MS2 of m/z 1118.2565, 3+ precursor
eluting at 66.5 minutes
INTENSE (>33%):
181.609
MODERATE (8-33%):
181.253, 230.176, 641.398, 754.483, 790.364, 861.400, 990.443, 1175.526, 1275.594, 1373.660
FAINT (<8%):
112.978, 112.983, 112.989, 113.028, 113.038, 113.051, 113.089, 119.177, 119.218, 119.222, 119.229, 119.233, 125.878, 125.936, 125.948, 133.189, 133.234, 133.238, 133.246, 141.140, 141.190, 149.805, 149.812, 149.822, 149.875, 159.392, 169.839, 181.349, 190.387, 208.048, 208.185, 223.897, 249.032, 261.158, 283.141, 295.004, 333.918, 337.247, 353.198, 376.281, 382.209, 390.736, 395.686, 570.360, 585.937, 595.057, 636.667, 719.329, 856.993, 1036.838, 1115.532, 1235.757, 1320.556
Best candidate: (+229.16)-AC(+57.02)EEAAEGQVVSPVNFNSPGQVVIAGHK(+229.16)
ID confidence: good, 90%
Chemical formula: C140[13C]8H236N38[15N]2O46S; Bonds covered: 10 of 27; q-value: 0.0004; Source protein: Malonyl CoA-acyl carrier protein transacylase (fabD, Q8X8I7); Neutral mass: 3351.748 Da
Peak assignments:
* 376.281 = y(1)
* 570.360 = y(3)
* 641.398 = y(4)
* 754.483 = y(5)
* 719.329 = b(4)
* 790.364 = b(5)
* 861.400 = b(6)
* 990.443 = b(7)
* 1175.526 = b(9)
* 1373.660 = b(11)

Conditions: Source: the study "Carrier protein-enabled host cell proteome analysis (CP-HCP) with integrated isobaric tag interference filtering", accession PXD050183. Sample: Escherichia coli. Experimental condition: strain: DH5-alpha; material: cell lysate digest; medium: LB broth. The peptides result from digestion with trypsin. Acquisition details: instrument Orbitrap Fusion, fragmentation HCD.